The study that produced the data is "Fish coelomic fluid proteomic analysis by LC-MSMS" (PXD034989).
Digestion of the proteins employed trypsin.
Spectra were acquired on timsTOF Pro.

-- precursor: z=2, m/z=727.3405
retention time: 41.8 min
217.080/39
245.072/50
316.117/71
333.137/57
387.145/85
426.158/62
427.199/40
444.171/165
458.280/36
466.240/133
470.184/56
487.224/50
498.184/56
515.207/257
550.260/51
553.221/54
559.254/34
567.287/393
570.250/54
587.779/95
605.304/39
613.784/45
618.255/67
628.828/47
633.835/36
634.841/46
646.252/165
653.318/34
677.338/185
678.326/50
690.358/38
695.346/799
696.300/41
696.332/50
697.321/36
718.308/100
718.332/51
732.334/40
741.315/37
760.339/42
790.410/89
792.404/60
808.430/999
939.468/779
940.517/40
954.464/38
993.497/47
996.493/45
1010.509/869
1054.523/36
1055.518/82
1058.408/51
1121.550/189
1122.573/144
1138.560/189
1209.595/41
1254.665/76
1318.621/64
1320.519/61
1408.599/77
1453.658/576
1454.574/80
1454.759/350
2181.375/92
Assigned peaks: y4 at 466.240; y5 +T at 567.287; y6 +Q at 695.346; y7 +I at 808.430; y8 +M at 939.468; y9 +A at 1010.509; y10 +Q at 1138.560; y11 +A at 1209.595; y11++ at 605.304; b2 +DE at 245.072; b3 +A at 316.117; b4 +Q at 444.171; b5 +A at 515.207; b6 +M at 646.252; y5-NH3 at 550.260; y6-H2O at 677.338; y6-NH3 at 678.326; y7-H2O at 790.410; y10-NH3 at 1121.550; b4-H2O at 426.158; b5-NH3 at 498.184; b7-H2O at 741.315; a2 at 217.080; a6 at 618.255; precursor-H2O++ at 718.332
Best match: DEAQAMIQTGYAR - 99%
Mods: none; Mass error: -0.2 ppm; Share of listed intensity explained: 66%; From protein: Complement component 4 (LOC115163315, A0A673ZM44); Protein positions: 1032-1044